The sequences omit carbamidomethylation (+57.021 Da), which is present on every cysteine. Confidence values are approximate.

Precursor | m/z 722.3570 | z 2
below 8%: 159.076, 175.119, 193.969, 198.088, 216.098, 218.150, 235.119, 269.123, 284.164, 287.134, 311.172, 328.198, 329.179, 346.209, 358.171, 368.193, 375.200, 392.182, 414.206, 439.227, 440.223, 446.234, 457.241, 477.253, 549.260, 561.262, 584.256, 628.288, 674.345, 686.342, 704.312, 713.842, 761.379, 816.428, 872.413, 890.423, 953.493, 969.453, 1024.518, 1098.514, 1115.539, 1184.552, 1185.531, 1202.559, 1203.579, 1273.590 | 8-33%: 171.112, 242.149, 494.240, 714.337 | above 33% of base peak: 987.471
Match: AVASQPESIDAAER
Estimated confidence: very strong, 99%
Formula: C59H98N18O24
Calculated mass: 1442.7001 Da
Precursor error: -0.5 ppm
Intensity explained: 86%
Bond coverage: 11 of 13
Protein match: 4'-phosphopantetheine phosphatase (Pank4, A0A8C2M1V8)
Protein positions: 463-476
Species: Cricetulus griseus
Ion assignments:
159.076  int. AS
171.112  b2
175.119  y1
198.088  int. SQ-H2O
216.098  int. SQ
242.149  b3
287.134  y2-NH3
311.172  b4-H2O
329.179  b4
358.171  y3-NH3
375.200  y3
439.227  b5-H2O
446.234  y4
457.241  b5
494.240  y9++
549.260  y10-H2O++
561.262  y5
628.288  y12-H2O++
674.345  y6
713.842  p-NH3++
714.337  p-NH3++ isotope
761.379  y7
872.413  y8-H2O
890.423  y8
969.453  y9-H2O
987.471  y9
1098.514  y10-NH3
1115.539  y10
1184.552  y11-H2O
1185.531  y11-NH3
1202.559  y11
1273.590  y12

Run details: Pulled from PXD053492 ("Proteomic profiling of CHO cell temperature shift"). This one is from Cricetulus griseus. Recorded for this sample: strain: CHO-K1 (monoclonal antibody producing); material: cells; medium: SFM-II; treatment: 37 °C (no shift). Digestion enzyme: trypsin. Which instrument and fragmentation? Orbitrap Eclipse and HCD.